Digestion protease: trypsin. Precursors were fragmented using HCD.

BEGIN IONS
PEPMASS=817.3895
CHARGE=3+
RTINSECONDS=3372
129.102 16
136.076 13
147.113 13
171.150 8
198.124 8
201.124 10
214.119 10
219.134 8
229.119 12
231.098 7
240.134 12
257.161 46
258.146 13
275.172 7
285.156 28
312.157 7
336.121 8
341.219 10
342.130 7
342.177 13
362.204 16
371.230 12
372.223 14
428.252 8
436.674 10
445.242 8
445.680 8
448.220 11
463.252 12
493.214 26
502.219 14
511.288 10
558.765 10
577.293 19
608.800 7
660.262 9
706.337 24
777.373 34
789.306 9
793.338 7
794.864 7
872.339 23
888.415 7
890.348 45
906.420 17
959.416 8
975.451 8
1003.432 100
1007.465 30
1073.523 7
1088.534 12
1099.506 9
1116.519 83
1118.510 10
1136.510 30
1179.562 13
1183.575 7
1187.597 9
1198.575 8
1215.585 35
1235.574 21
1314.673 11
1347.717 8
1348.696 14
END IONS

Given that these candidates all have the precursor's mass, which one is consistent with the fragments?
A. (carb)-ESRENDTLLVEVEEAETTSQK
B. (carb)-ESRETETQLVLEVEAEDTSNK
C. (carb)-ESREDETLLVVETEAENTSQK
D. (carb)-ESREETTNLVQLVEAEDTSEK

Choose C, (carb)-ESREDETLLVVETEAENTSQK. Match counts for b and y ions: 4 for A, 2 for B, 21 for C and 2 for D.

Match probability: 99%
Fragment ions: 129.102 [y1-H2O] | 147.113 [y1] | 201.124 [VE-CO internal] | 229.119 [VE internal] | 231.098 [ET internal] | 257.161 [y2-H2O] | 258.146 [y2-NH3] | 275.172 [y2] | 362.204 [y3] | 436.674 [b7-H2O²⁺] | 445.242 [y4-H2O] | 445.680 [b7²⁺] | 463.252 [y4] | 493.214 [b8-H2O²⁺] | 502.219 [b8²⁺] | 558.765 [b9²⁺] | 577.293 [y5] | 660.262 [b5] | 706.337 [y6] | 777.373 [y7] | 789.306 [b6] | 872.339 [b7-H2O] | 888.415 [y8-H2O] | 890.348 [b7] | 906.420 [y8] | 1003.432 [b8] | 1007.465 [y9] | 1099.506 [b9-NH3] | 1116.519 [b9] | 1118.510 [y10-H2O] | 1136.510 [y10] | 1187.597 [a10] | 1198.575 [b10-NH3] | 1215.585 [b10] | 1235.574 [y11] | 1314.673 [b11]